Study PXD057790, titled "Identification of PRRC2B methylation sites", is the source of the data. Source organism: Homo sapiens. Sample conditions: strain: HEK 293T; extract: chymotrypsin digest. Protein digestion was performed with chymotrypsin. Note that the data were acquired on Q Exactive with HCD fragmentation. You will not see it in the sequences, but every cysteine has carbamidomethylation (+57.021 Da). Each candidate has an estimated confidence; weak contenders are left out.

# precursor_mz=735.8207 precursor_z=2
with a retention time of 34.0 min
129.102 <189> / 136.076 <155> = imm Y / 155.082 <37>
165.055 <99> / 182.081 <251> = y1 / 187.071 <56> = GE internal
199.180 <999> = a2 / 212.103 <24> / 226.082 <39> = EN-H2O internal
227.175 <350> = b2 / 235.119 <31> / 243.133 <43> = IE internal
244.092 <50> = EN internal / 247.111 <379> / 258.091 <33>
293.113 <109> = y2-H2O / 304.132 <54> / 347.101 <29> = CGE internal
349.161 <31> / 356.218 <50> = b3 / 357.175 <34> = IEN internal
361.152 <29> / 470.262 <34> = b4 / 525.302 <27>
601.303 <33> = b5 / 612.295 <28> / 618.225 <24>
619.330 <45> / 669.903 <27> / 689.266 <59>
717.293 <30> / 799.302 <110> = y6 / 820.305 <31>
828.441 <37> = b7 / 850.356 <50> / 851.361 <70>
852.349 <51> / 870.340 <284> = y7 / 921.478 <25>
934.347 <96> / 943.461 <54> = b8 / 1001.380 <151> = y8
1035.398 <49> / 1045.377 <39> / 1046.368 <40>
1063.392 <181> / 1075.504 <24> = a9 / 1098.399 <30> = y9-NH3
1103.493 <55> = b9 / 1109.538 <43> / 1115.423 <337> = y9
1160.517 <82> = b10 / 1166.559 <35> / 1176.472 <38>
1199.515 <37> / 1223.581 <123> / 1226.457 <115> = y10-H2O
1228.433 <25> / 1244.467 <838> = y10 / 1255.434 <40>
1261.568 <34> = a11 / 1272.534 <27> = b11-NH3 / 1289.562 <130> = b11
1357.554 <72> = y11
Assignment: LIENMARDCGEY (very strong)
Modified residues: only the fixed ones
Calculated mass: 1469.6279 Da
Precursor error: -0.7 ppm
Cleavages seen: 11 of 11
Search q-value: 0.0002
Source protein: Small ribosomal subunit protein uS2m (MRPS2, Q9Y399)
Position in protein: 154-165
Precursor neutral mass: 1469.627 Da
Residues whose order the peaks leave open: none